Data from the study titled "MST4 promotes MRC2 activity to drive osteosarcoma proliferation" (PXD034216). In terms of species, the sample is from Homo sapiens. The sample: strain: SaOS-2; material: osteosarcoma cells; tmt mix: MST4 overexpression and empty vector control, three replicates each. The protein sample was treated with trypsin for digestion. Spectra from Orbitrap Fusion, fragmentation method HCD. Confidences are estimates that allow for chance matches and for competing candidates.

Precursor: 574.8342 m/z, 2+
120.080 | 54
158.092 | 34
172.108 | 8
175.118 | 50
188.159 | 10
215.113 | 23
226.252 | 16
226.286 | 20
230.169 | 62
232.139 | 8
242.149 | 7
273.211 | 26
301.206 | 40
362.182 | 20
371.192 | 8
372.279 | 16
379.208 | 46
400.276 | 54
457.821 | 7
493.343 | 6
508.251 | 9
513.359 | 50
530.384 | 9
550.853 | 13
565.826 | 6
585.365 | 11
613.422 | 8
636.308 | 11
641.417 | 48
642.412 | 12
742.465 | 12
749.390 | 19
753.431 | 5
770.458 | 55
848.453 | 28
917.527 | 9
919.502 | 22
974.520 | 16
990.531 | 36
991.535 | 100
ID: (tmt)-AVLQEFGR [firm, 99%]
Mods: a TMT 6/10/11-plex tag on the N-terminus | Calculated mass: 1147.6552 Da | Bonds covered: 7 of 7 | Protein's organism: Homo sapiens | Observed mass: 1147.654 Da | Stretches of unproven order: none
Annotation:
- 120.080: imm(F)
- 158.092: y1-NH3
- 175.118: y1
- 215.113: y2-NH3
- 230.169: whole tag
- 232.139: y2
- 242.149: int LQ
- 273.211: a1
- 301.206: b1
- 362.182: y3-NH3
- 371.192: int LQE
- 372.279: a2
- 379.208: y3
- 400.276: b2
- 508.251: y4
- 513.359: b3
- 565.826: precursor-H2O++
- 613.422: a4
- 636.308: y5
- 641.417: b4
- 742.465: a5
- 749.390: y6
- 753.431: b5-NH3
- 770.458: b5
- 848.453: y7
- 917.527: b6